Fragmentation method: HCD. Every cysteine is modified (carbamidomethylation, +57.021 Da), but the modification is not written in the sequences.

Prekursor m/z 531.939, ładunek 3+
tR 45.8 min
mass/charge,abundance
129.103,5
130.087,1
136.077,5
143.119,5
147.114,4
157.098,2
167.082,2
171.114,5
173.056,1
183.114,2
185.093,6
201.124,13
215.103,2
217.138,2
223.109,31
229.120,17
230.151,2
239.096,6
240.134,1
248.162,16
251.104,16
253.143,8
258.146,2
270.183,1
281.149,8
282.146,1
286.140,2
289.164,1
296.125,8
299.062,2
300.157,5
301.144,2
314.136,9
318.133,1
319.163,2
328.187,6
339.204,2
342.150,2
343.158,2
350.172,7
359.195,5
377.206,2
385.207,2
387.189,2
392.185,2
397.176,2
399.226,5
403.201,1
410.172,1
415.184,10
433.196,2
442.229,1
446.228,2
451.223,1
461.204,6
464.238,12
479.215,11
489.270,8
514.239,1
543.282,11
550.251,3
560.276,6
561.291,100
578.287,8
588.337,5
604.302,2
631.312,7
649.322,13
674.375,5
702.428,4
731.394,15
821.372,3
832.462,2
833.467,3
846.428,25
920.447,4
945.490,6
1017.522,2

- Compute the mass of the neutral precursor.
  In daltons, 1592.795, from (m/z − 1.00728) × 3.

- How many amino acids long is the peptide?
  Number of residues: 15.

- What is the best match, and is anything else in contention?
  - SYVEVAVDGLPSETK (99%)

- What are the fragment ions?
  [(147.11, "y1"), (248.16, "y2"), (377.21, "y3"), (464.24, "y4"), (561.29, "y5"), (281.15, "y5++"), (674.38, "y6"), (731.39, "y7"), (846.43, "y8"), (945.49, "y9"), (251.10, "b2"), (350.17, "b3"), (479.22, "b4"), (578.29, "b5"), (649.32, "b6"), (920.45, "b9"), (129.10, "y1-H2O"), (130.09, "y1-NH3"), (230.15, "y2-H2O"), (359.20, "y3-H2O"), (446.23, "y4-H2O"), (543.28, "y5-H2O"), (461.20, "b4-H2O"), (560.28, "b5-H2O"), (631.31, "b6-H2O"), (223.11, "a2"), (451.22, "a4"), (143.12, "internal VA-CO"), (157.10, "internal PS-CO"), (167.08, "internal PS-H2O"), (171.11, "internal VA"), (173.06, "internal DG"), (185.09, "internal PS"), (201.12, "internal VE-CO"), (215.10, "internal VD"), (229.12, "internal VE"), (270.18, "internal VAV"), (282.15, "internal EVA-H2O"), (286.14, "internal AVD"), (296.13, "internal PSE-H2O"), (300.16, "internal EVA"), (314.14, "internal PSE"), (318.13, "internal SET"), (328.19, "internal VEV"), (392.19, "internal YVE"), (399.23, "internal VEVA"), (415.18, "internal PSET"), (136.08, "Imm-Y")]